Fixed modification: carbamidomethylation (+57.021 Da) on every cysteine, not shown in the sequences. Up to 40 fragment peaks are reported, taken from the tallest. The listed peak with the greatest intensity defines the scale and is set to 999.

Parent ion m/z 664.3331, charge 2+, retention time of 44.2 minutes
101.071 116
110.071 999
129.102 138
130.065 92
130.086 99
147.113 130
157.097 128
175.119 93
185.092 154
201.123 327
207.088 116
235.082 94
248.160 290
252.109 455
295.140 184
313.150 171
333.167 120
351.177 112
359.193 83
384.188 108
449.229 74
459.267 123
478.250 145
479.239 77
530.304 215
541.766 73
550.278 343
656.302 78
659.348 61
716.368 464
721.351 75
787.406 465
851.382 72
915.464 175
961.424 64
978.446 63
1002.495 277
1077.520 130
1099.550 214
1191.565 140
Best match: DLPSQAGQ(deam)AGVQR
Estimated probability: 99%
Modifications: deamidation on Q8 | Formula: C54H90N18O21 | Monoisotopic mass: 1326.6528 Da | Precursor mass error: -0.9 ppm | Cleavages seen: 9 of 12 | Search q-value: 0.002 | Source protein: Uncharacterized protein (D9Q98_003956, A0A9D4YXY1) | Position in protein: 72-84 | Protein's organism: Chlorella vulgaris | Neutral mass: 1326.652 Da | Residues whose order the peaks leave open: D1-L2, G10-Q12
Peak annotations: 101.071 imm(Q); 175.119 y1; 201.123 a2; 295.140 internal-PSQ-H2O; 313.150 internal-PSQ; 384.188 internal-PSQA; 459.267 y4; 530.304 y5; 541.766 y11-NH3++; 550.278 y11++; 659.348 y6; 716.368 y7; 787.406 y8; 851.382 b9-H2O; 915.464 y9; 1002.495 y10; 1099.550 y11

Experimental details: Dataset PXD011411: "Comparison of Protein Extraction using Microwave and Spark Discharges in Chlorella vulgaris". The sample was taken from Chlorella vulgaris. The peptides result from digestion with trypsin. Instrument: Q Exactive (fragmentation by HCD).